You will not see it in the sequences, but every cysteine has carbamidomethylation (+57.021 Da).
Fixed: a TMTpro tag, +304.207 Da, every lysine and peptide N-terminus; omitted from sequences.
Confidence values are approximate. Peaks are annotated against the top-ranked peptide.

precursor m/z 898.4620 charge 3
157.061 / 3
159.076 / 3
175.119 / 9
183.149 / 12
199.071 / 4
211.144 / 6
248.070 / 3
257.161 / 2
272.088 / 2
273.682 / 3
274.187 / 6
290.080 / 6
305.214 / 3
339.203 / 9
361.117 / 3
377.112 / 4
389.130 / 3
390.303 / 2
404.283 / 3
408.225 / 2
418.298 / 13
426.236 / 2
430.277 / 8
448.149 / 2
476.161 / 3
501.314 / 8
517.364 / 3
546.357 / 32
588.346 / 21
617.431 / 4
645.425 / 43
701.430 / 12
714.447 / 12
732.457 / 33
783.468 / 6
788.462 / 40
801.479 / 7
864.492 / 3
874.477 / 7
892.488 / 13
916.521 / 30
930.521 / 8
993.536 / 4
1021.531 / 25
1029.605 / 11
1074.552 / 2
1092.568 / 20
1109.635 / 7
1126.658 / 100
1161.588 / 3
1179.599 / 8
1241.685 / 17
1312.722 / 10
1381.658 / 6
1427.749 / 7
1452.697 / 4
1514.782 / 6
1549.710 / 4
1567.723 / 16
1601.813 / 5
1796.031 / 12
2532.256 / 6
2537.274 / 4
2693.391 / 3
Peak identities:
- 175.12: y1
- 274.19: y2
- 430.28: y4
- 501.31: y5
- 588.35: y6
- 701.43: y7
- 788.46: y8
- 916.52: y9
- 1029.61: y10
- 1126.66: y11
- 1241.69: y12
- 1312.72: y13
- 1427.75: y14
- 1514.78: y15
- 1601.81: y16
- 418.30: b1
- 546.36: b2
- 645.43: b3
- 732.46: b4
- 892.49: b5
- 1021.53: b6
- 1092.57: b7
- 1179.60: b8
- 1381.66: b10
- 1452.70: b11
- 1567.72: b12
- 257.16: y2-17
- 1109.64: y11-17
- 714.45: b4-18
- 874.48: b5-18
- 1074.55: b7-18
- 1161.59: b8-18
- 1549.71: b12-18
- 390.30: a1
- 617.43: a3
- 864.49: a5
- 993.54: a6
- 159.08: internal-AS
- 183.15: internal-PL-28
- 211.14: internal-PL
- 248.07: internal-SC
- 290.08: internal-CE
- 339.20: internal-PLQ
- 361.12: internal-CEA
- 377.11: internal-SCE
- 389.13: internal-SDAD
- 426.24: internal-PLQS
- 448.15: internal-SCEA
- 305.21: cleaved tag
Suggested sequence: LQVSCEASSDADPLQSLSAGVVR, probability 99%
PTMs: only the fixed ones | Monoisotopic mass: 2692.3662 Da | Error: -0.8 ppm | Source protein: RCG20739, isoform CRA_b (Gon7, A6JEL5) | Protein positions: 17-39 | Taxon: Rattus norvegicus | Precursor neutral mass: 2692.364 Da | Residues the ladder does not order: G20-V21

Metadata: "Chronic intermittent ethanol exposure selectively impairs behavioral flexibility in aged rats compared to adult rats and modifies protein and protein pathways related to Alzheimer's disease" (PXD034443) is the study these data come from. The origin of the sample is Rattus norvegicus. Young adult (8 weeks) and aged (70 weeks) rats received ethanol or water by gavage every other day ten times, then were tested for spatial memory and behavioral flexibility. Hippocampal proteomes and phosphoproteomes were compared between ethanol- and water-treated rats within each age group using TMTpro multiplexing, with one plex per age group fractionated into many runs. Conditions of this sample: material: hippocampus; time: young adult (8 weeks old at start); tmt mix: ethanol gavage and water gavage rats; fraction: 23. Protease: trypsin. Instrument for these spectra: Q Exactive HF.